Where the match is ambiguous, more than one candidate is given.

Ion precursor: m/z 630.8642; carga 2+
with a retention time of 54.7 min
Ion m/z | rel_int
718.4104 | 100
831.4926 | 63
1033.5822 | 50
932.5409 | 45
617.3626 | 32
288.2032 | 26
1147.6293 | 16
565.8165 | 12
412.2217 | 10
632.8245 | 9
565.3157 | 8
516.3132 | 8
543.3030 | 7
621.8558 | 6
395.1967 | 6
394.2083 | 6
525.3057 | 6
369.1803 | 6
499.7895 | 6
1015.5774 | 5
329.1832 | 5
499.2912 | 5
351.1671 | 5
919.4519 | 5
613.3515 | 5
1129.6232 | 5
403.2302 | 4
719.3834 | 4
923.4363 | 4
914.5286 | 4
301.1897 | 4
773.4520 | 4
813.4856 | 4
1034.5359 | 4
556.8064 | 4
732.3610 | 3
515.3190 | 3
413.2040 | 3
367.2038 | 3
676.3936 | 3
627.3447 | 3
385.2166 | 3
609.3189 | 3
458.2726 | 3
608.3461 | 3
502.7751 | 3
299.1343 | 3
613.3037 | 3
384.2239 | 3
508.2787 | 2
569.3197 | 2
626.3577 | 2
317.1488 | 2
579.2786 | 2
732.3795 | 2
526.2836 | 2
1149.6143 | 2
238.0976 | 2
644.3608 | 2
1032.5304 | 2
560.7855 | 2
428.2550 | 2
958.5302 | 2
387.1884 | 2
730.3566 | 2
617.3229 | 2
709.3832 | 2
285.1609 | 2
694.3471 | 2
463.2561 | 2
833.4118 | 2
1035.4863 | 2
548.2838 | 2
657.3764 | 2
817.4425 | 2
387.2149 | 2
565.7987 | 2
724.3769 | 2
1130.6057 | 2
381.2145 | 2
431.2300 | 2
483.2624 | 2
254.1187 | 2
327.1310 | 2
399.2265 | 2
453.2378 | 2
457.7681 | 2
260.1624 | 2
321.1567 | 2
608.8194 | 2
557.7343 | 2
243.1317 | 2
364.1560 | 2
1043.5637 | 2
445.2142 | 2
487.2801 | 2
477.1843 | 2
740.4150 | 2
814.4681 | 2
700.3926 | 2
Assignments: y2 +LR 288.2032; y3 +D 403.2302; y4 +L 516.3132; y5 +T 617.3626; y6 +T 718.4104; y7 +I 831.4926; y8 +T 932.5409; y9 +T 1033.5822; y10 +N 1147.6293; b3 +INT 329.1832; b6 +TIT 644.3608; y3-H2O 385.2166; y4-NH3 499.2912; y6-H2O 700.3926; y7-H2O 813.4856; y7-NH3 814.4681; y8-H2O 914.5286; y8-H2O++ 457.7681; y9-H2O 1015.5774; y10-H2O 1129.6232; y10-NH3 1130.6057; y10-H2O++ 565.3157; b4-H2O 412.2217; b4-NH3 413.2040; b5-H2O 525.3057; b5-NH3 526.2836; a3 301.1897; p-H2O++ 621.8558
Matches:
* INTTITTLDLR, 99%
Mods: none; Formula: C54H97N15O19; Calculated monoisotopic mass: 1259.7085 Da; Precursor mass error: +4.2 ppm; Explained intensity: 67%; Neutral mass: 1259.714 Da

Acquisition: Species of origin: Adineta vaga. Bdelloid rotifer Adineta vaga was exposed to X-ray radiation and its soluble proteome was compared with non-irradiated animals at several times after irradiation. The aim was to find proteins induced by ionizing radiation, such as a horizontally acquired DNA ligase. The sample: material: whole animal soluble protein extract. The proteins had been digested by trypsin. The mass spectrometer used for acquisition was timsTOF Pro.